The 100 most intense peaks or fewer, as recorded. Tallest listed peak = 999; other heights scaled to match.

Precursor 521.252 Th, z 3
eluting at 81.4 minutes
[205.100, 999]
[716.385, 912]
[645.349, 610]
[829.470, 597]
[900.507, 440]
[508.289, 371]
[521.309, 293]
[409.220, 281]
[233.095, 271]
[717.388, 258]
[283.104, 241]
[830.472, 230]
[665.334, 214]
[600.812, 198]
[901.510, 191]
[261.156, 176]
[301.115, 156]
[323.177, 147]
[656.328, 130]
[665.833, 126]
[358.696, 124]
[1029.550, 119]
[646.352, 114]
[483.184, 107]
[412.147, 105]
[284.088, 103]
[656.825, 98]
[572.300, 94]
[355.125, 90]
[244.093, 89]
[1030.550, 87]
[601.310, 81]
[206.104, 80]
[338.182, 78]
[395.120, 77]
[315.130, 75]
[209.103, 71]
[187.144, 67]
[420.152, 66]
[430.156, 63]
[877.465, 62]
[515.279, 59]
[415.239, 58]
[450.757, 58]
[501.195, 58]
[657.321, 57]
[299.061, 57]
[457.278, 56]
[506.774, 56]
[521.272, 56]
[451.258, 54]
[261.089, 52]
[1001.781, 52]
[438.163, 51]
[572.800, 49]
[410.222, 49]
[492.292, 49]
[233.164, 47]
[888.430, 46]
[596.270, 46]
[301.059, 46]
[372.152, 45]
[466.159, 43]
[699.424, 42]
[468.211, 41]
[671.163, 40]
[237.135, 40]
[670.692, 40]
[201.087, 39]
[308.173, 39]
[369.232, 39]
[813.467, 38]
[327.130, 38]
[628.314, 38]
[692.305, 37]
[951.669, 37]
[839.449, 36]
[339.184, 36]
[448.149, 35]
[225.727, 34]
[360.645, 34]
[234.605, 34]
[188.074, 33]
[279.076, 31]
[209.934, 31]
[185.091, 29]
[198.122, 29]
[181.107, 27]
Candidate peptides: {"TMEGNEALAHVAYR": "confident"}
PTMs: none
Intensity explained: 76%
Cleavages seen: 11 of 13
Protein match: Pyruvate flavodoxin/ferrodoxin oxidoreductase (nifJ, Q8KC02)
Residues: 7-20
Neutral mass: 1560.734 Da
Identified fragments:
m/z 181.107: int(AH-CO)
m/z 201.087: int(EA)
m/z 205.100: a2
m/z 206.104: a2 13C
m/z 209.103: int(AH)
m/z 233.095: b2
m/z 237.135: int(HV)
m/z 244.093: int(NE)
m/z 261.089: int(ME)
m/z 283.104: int(EGN-H2O)
m/z 301.115: int(EGN)
m/z 308.173: int(AHV)
m/z 315.130: int(NEA)
m/z 323.177: y5^2+
m/z 338.182: y2
m/z 339.184: y2 13C
m/z 358.696: y6^2+
m/z 372.152: int(GNEA)
m/z 409.220: y3
m/z 410.222: y3 13C
m/z 415.239: y7^2+
m/z 430.156: int(EGNE)
m/z 450.757: y8^2+
m/z 451.258: y8^2+ 13C
m/z 508.289: y4
m/z 515.279: y9^2+
m/z 572.300: y10^2+
m/z 572.800: y10^2+ 13C
m/z 600.812: y11^2+
m/z 601.310: y11^2+ 13C
m/z 645.349: y5
m/z 646.352: y5 13C
m/z 656.328: y12-H2O^2+
m/z 656.825: y12-H2O^2+ 13C
m/z 657.321: y12-H2O^2+ 13C2
m/z 665.334: y12^2+
m/z 665.833: y12^2+ 13C
m/z 716.385: y6
m/z 717.388: y6 13C
m/z 829.470: y7
m/z 830.472: y7 13C
m/z 900.507: y8
m/z 901.510: y8 13C
m/z 1029.550: y9
m/z 1030.550: y9 13C

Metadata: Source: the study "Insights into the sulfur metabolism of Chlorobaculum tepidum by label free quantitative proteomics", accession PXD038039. In terms of species, the sample is from Chlorobaculum tepidum TLS. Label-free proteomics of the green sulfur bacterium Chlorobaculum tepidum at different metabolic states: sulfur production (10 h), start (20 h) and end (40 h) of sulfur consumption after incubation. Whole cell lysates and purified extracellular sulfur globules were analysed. Experimental condition: material: whole cell lysate; time: 20 hours post incubation. Proteins were subjected to digestion with trypsin. Fragmentation = HCD.